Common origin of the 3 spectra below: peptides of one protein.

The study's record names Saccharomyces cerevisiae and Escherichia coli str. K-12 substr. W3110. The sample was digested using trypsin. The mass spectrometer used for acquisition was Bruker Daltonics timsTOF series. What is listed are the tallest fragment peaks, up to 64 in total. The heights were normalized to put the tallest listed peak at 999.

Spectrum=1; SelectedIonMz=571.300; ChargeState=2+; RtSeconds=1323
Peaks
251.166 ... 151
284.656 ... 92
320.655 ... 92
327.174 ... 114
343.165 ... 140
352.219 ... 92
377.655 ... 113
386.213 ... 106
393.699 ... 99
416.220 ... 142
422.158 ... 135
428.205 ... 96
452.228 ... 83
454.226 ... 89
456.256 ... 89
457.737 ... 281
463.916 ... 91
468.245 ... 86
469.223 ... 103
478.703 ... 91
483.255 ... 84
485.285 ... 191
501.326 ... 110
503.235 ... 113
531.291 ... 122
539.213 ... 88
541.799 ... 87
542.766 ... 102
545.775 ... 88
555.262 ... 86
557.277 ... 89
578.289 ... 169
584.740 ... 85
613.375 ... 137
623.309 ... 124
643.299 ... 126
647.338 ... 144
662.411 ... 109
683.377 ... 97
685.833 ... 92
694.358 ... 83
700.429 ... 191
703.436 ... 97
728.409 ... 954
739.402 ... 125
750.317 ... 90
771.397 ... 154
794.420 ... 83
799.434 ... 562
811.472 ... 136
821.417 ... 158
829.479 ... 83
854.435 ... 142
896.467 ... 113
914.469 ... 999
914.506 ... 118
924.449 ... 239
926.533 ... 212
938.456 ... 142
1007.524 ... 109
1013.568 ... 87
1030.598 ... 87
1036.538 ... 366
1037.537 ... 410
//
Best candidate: NIDADKVNPR
Confidence: 99%
Peaks accounted for:
b6-NH3²⁺	320.655
b3	343.165
y3	386.213
y8²⁺	457.737
y4	485.285
y5	613.375
y6	728.409
y7	799.434
y8-H2O	896.467
y8	914.469

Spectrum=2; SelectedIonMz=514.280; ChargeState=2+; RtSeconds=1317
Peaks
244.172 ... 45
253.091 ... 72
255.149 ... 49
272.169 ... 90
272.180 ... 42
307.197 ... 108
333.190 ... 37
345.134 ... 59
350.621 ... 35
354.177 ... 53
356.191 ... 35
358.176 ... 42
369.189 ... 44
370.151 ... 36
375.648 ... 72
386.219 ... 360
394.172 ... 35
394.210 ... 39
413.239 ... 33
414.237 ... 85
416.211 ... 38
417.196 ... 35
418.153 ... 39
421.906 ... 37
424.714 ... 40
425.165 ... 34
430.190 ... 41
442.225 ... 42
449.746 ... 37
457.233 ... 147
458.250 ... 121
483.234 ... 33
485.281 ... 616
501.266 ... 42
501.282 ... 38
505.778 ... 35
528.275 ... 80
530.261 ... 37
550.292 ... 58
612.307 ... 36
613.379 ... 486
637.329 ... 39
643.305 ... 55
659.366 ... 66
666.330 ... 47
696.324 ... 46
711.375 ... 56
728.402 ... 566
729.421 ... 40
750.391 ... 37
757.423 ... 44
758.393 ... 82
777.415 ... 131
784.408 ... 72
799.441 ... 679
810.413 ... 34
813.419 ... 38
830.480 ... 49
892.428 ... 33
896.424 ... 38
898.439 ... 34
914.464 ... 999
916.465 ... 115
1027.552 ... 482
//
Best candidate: IDADKVNPR
Confidence: 99%
Peaks accounted for:
y2-NH3	255.149
y2	272.169
y5²⁺	307.197
y6-NH3²⁺	356.191
y3-NH3	369.189
y3	386.219
internal-ADKV	414.237
internal-DADK	430.190
y4	485.281
y5	613.379
y6-NH3	711.375
y6	728.402
y7	799.441
y8	914.464
p	1027.552

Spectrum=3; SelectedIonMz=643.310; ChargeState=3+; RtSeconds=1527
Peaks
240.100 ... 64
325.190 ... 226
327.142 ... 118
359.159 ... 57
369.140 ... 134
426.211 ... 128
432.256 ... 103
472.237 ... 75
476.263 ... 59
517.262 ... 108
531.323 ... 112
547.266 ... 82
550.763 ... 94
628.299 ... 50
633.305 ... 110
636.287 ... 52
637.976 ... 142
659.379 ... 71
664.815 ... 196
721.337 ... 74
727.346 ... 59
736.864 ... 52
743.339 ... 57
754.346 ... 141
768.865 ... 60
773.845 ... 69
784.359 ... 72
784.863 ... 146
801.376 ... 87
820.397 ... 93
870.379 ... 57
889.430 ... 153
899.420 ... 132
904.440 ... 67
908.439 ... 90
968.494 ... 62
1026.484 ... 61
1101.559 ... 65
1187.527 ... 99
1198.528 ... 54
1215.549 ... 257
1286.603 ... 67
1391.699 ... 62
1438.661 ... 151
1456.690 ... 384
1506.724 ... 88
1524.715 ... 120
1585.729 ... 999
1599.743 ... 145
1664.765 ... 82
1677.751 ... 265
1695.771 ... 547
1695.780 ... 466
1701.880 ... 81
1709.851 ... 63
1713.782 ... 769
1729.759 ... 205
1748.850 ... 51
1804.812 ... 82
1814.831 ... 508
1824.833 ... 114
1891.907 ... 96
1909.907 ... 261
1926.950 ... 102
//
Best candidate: LTQEQLDNFRQEVHGN
Confidence: 99%
Peaks accounted for:
b3-H2O	325.190
y3	327.142
y4	426.211
b4	472.237
y9²⁺	550.763
y11²⁺	664.815
b12-NH3²⁺	743.339
y13-H2O²⁺	784.359
y13-NH3²⁺	784.863
b15-H2O²⁺	889.430
y15-NH3²⁺	899.420
y10-NH3	1198.528
y10	1215.549
y12-H2O	1438.661
y12	1456.690
y13	1585.729
y14-H2O	1695.780
y14	1713.782
y15	1814.831

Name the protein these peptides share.
Pyruvate dehydrogenase E1 component (aceE, P0AFG9, Escherichia coli).

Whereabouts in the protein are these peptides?
LTQEQLDNFRQEVHGN (158-173), NIDADKVNPR (876-885), IDADKVNPR (877-885).

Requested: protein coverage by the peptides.
26 of 887 residues, which is 3%.